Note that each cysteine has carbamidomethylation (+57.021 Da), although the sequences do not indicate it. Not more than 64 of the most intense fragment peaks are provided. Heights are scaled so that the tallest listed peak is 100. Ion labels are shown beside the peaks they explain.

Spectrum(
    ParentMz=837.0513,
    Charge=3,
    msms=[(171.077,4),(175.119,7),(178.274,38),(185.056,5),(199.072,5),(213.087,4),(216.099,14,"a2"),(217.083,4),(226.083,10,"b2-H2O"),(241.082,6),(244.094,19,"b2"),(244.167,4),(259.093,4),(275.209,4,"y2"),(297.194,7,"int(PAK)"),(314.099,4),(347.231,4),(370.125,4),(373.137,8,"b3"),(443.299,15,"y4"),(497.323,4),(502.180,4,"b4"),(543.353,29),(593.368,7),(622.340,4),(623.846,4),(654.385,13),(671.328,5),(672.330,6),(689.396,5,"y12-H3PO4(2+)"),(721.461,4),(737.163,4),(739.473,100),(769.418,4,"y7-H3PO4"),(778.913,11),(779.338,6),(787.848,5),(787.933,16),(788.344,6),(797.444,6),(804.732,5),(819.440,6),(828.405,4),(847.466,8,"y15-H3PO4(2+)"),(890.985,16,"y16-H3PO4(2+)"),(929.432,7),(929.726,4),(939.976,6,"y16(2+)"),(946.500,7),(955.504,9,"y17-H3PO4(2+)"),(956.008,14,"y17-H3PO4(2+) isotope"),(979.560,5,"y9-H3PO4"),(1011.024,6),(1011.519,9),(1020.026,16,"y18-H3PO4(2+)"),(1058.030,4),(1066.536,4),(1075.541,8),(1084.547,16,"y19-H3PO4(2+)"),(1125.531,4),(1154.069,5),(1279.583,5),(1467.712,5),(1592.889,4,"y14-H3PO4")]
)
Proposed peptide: NEEEESTSQIERPLS[Phospho]QEPAKK (very high)
Monoisotopic mass: 2508.1381 Da
Error: -2.4 ppm
Stretches of unproven order: N1-E2, S6-E17, P18-A19

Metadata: The study's record names Saccharomyces cerevisiae and Homo sapiens. Sample details: extract: phosphopeptides (Fe(III)-IMAC enrichment). Analysis was carried out on Orbitrap Fusion Lumos.